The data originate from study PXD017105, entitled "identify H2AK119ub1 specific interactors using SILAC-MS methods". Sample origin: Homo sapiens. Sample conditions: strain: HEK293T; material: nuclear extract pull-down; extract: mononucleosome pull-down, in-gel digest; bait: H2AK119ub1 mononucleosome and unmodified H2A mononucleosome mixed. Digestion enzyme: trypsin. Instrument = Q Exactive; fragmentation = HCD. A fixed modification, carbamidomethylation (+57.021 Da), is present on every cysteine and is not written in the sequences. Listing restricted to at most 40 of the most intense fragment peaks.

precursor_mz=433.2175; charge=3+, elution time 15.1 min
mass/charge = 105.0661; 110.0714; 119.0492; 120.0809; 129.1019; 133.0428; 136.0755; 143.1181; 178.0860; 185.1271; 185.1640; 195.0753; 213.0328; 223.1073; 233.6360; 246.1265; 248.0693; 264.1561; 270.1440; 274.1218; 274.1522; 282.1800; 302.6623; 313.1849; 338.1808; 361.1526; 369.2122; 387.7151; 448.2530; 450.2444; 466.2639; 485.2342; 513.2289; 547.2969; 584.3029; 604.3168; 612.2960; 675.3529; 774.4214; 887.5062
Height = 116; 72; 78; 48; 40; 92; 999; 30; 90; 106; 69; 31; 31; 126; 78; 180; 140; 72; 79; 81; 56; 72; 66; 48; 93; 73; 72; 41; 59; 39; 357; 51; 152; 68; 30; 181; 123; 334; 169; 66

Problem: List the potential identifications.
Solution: YSCLVAGPHQR[Label:13C(6)15N(4)]
Assignment confidence: 99%
Also possible: none close

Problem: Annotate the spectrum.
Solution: 185.1271 (y1), 313.1849 (y2), 450.2444 (y3), 547.2969 (y4), 274.1522 (y4++), 604.3168 (y5), 302.6623 (y5++), 675.3529 (y6), 338.1808 (y6++), 774.4214 (y7), 387.7151 (y7++), 887.5062 (y8), 223.1073 (a2), 246.1265 (int(CL-CO)), 248.0693 (int(SC)), 274.1218 (int(CL)), 361.1526 (int(SCL)), 110.0714 (imm. H), 133.0428 (imm. C(cam)), 136.0755 (imm. Y)

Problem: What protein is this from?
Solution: DNA-directed RNA polymerase I subunit RPA43 (POLR1F, Q3B726), residues 45 to 55.

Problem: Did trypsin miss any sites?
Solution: No missed sites.

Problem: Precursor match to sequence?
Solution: From the calculated m/z, 433.2164, an error of +2.6 ppm follows.